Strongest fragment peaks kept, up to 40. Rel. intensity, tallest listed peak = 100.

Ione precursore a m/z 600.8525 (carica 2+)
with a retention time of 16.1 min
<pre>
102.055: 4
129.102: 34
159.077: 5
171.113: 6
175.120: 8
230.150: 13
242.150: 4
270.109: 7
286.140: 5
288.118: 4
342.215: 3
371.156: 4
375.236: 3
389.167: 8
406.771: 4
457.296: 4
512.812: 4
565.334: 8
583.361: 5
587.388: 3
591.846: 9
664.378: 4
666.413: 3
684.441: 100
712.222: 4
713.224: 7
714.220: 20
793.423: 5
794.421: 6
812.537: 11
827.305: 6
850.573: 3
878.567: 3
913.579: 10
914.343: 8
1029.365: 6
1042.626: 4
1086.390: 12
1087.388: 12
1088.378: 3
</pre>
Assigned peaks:
ion	m/z
y1 +R	175.120
y3 +IS	375.236
y5 +LV	587.388
y6 +P	684.441
y7 +K	812.537
y7^2	406.771
y8 +T	913.579
y8^2	457.296
y9 +E	1042.626
y10^2 +S	565.334
b2 +AS	159.077
b3 +E	288.118
b4 +T	389.167
y9-18^2	512.812
b3-18	270.109
b4-18	371.156
prec-18^2	591.846
int TK	230.150
immonium E	102.055
Match: ASETKPLVISR
Reliability: very high, 99%
Modified residues: none | Elemental formula: C52H93N15O17 | Intensity explained: 57% | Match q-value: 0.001 | Neutral mass: 1199.690 Da | Cleavage: one end was not made by the enzyme

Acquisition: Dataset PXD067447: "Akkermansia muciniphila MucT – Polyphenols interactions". Sample organism: Akkermansia muciniphila ATCC BAA-835. For digestion, trypsin was used. Recorded with HCD fragmentation (instrument: Orbitrap Exploris 480).